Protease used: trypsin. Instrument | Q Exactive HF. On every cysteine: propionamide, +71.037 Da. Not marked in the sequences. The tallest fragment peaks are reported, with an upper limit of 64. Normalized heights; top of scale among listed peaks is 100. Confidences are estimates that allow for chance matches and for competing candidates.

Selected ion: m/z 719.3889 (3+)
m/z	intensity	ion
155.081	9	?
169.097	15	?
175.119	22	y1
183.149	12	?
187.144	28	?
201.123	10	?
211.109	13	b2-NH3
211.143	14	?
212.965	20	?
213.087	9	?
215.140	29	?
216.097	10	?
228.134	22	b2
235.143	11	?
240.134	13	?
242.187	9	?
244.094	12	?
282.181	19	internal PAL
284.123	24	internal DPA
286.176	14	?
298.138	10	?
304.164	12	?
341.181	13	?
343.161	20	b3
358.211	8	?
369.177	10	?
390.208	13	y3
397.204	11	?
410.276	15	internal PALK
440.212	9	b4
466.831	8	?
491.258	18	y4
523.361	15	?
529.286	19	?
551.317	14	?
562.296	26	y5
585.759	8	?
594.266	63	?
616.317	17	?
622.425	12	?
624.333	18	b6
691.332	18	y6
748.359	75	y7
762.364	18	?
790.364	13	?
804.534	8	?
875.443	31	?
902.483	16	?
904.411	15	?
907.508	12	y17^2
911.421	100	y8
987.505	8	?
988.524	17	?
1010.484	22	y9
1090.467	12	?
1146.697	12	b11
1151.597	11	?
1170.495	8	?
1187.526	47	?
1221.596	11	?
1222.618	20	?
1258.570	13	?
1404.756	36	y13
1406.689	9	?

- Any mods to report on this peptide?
  Nope.

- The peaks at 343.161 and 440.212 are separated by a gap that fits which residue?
  The residue mass of proline (P) is 97.053, which matches the gap of 97.051.

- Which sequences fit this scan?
  1) VQDPALKPLALVYGEATSQR (strong)

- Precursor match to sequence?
  A theoretical m/z of 719.3952 puts the error at -8.7 ppm.

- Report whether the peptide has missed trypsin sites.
  No missed sites.

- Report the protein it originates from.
  Carbonic anhydrase (CA2, F1N0H3), residues 39 to 58.

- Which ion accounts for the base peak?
  It is y8 at m/z 911.421: the last 8 residues (YGEATSQR), charge 1+.